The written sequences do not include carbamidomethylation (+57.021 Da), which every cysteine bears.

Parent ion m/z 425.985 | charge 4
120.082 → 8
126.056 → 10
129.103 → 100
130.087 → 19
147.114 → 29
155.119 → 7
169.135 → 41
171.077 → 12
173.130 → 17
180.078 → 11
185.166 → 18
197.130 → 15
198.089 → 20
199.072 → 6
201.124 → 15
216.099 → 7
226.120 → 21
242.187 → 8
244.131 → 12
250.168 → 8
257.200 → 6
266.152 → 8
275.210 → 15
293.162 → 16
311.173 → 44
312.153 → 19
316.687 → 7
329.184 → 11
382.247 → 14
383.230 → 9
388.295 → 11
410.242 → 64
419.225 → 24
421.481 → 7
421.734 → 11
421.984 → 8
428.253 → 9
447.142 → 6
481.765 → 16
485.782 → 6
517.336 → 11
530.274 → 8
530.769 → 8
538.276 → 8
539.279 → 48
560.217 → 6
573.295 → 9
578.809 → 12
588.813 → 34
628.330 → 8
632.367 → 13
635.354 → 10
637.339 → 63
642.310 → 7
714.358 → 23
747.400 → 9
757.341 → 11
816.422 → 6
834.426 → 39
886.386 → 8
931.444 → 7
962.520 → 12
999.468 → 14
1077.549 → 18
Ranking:
1. QSLVPVDKSDDELKK [99%]
Modifications: none; Share of listed intensity explained: 73%; Cleavages seen: 13 of 14; Protein: FAST kinase domain-containing protein 2, mitochondrial (FASTKD2, Q9NYY8); Measured neutral mass: 1699.911 Da; Order not shown by the fragments: Q1-S2
Assignments: 129.103 y1-H2O, 410.242 b4-H2O, 637.339 y11^2+, 539.279 y9^2+, 311.173 b3-H2O, 169.135 VP-CO internal, 834.426 y7, 588.813 y10^2+, 147.114 y1, 198.089 b2-H2O, 130.087 y1-NH3, 1077.549 y9, 173.130 SL-CO internal, 481.765 y8^2+, 275.210 y2, 201.124 SL internal, 197.130 VP internal, 632.367 y5, 244.131 DK internal, 962.520 y8, 329.184 b3, 517.336 y4, 388.295 y3, 421.734 precursor-H2O^4+ isotope, 747.400 y6, 428.253 b4, 421.984 precursor-H2O^4+ 2nd isotope, 530.274 y9-H2O^2+, 530.769 y9-NH3^2+, 242.187 LK internal, 628.330 y11-H2O^2+, 250.168 y4-H2O^2+, 216.099 b2, 316.687 y5^2+, 421.481 precursor-H2O^4+, 642.310 PVDKSD internal, 447.142 SDDE internal, 816.422 y7-H2O, 199.072 b2-NH3, 257.200 y2-H2O

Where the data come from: Sample organism: Homo sapiens. Proteolytic enzyme: trypsin. Acquired with HCD fragmentation.